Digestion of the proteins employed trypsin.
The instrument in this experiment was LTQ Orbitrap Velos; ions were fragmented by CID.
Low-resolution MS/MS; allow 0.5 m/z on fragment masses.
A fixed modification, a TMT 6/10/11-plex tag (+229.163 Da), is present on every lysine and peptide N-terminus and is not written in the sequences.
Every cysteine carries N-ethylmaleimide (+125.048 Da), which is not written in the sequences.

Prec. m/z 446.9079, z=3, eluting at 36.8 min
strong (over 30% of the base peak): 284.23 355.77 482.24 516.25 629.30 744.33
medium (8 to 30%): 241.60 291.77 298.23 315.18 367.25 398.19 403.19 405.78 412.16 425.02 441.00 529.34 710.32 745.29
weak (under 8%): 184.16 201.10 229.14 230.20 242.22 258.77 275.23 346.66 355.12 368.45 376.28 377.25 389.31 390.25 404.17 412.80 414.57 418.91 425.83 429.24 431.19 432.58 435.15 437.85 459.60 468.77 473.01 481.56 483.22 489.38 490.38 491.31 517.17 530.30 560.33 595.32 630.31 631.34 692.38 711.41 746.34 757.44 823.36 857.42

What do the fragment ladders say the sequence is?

The precursor's neutral mass is 1337.702 Da, given m/z 446.9079 and charge 3+.

y ladder as read from the C-terminus, with water plus a proton (19.018) as the base:
y2 403.19: +384.17 = tentatively C(+125.05) + R, order unknown
y3 516.25: +113.06 = L/I
y4 629.30: +113.05 = L/I
y5 744.33: +115.03 = D
y6 857.42: +113.09 = L/I
Final y -> MH+: 481.29 = tentatively D + H, after taking off the terminal +229.16, order unknown

b ions read from the N-terminal end; the starting point is a proton (1.007):
b1 367.25: +366.24 = H with the terminal +229.16
b2 482.24: +114.99 = D
b3 595.32: +113.08 = L/I
b4 710.32: +115.00 = D
b5 823.36: +113.04 = L/I
Subtract the last b ion from the whole peptide (MH+, less water): 497.34 = residues left unassigned

Together the steps give HDLDLL[384.17 Da], with each open stretch written as its mass. I and L are not distinguished.

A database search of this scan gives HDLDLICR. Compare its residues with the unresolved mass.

C(+125.05)R weighs 384.158, for the gap of 384.17.
Calculated mass 1337.696 Da; observed 1337.702 Da.

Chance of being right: 99%
Matched peaks: b4^2 at 355.77; y5 at 744.33; y3 at 516.25; b2 at 482.24; y4 at 629.30; y2 at 403.19; b3^2 at 298.23; b4 at 710.32; parent-18^3 at 441.00; b5^2 at 412.16; b2^2 at 241.60; b1 at 367.25; y5 M+1 at 745.29; y4^2 at 315.18; y3 M+1 at 517.17; y6^2 at 429.24; b5 at 823.36; y4 M+1 at 630.31; b3 at 595.32; b4 M+1 at 711.41; b2 M+1 at 483.22; y2 M+1 at 404.17; y6 at 857.42; b1 M+1 at 368.45; b6^2 at 468.77; b4-18 at 692.38